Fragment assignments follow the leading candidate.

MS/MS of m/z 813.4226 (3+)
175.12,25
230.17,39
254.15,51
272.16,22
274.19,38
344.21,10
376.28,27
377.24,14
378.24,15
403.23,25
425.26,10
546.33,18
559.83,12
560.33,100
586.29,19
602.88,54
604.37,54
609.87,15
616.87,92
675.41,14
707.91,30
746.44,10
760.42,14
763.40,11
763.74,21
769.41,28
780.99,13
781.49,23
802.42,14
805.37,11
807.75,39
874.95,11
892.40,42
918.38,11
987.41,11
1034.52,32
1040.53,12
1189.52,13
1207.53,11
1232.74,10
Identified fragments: intact tag 230.17, b3-H2O 254.15, b3 272.16, y1 376.28, y3 604.37, y7++ 609.87, y4 675.41, y5 746.44, y9++ 760.42, y11++ 874.95, y14++ 1034.52
Assignment: ASLVGDFNDWDK(+229.16)DAAPMK(+229.16)
Conf.: 99%
Other contenders: none close
Mods: a TMT 6/10/11-plex tag on K12 and a TMT 6/10/11-plex tag on K18
Molecular formula: C103[13C]8H170N24[15N]2O33S
Precursor error: +4.4 ppm
Matched intensity: 28%
Bonds covered: 9 of 17
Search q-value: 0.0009
Source protein: Glycoside hydrolase (DQK91_09300, A0A6P1ZKJ4)
Protein positions: 31-48
Neutral mass: 2437.246 Da
Residues whose order the peaks leave open: A1-L3, G5-F7, N8-D9, W10-D11, K12-D13, P16-M17

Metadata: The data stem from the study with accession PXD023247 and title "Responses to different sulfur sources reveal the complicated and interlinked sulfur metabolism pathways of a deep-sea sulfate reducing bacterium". The sample was obtained from Oceanidesulfovibrio marinus. Recorded for this sample: run type: fraction series; strain: CS1; material: cells. Digestion: trypsin. Recorded with HCD fragmentation (instrument: Q Exactive Plus).